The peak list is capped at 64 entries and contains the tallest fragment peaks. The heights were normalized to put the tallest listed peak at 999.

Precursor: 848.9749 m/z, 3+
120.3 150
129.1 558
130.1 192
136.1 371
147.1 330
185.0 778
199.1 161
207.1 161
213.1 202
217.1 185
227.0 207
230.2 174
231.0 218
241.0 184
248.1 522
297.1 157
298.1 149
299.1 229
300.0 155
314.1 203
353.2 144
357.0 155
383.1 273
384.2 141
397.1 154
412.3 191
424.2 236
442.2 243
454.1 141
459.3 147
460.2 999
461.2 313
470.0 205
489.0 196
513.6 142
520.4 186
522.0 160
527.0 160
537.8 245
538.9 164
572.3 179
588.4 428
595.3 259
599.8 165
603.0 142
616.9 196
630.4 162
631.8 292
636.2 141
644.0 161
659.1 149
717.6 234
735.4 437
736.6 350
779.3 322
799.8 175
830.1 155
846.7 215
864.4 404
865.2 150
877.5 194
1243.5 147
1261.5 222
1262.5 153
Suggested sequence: VIS[+79.9663]DS[+79.9663]ES[+79.9663]DIGGS[+79.9663]DVEFKPDTK
Confidence: 99%
Theoretical neutral mass: 2543.9036 Da; Bonds covered: 9 of 20; From protein: DNA mismatch repair protein Msh6 (Msh6, P54276); Neutral mass: 2543.903 Da; Order not shown by the fragments: V1-I2, S3-I9, G11-V14, P18-D19
Fragment annotation:
| m/z | ion |
|---|---|
| 129.1 | y1-H2O |
| 147.1 | y1 |
| 185.0 | a2 |
| 213.1 | b2 |
| 230.2 | y2-H2O |
| 248.1 | y2 |
| 397.1 | b4-H3PO4 |
| 442.2 | y4-H2O |
| 454.1 | y12^3+ |
| 460.2 | y4 |
| 461.2 | y4 13C |
| 588.4 | y5 |
| 603.0 | y11-H3PO4^2+ |
| 735.4 | y6 |
| 864.4 | y7 |
| 1243.5 | b10 |

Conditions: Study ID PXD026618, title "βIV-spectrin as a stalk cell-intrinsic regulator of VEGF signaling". The biological material was derived from Mus musculus. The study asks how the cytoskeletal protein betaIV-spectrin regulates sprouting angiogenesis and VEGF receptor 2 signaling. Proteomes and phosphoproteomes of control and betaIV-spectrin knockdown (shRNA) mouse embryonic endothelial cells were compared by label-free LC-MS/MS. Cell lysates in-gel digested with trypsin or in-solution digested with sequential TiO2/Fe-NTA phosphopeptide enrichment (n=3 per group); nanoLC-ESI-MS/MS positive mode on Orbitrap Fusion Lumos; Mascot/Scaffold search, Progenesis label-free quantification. Sample details: material: endothelial cells; extract: phosphopeptide enrichment, TiO2. Tandem mass spectra were obtained on Orbitrap Fusion Lumos. Fragments were measured at unit resolution, so match them within 0.5 m/z.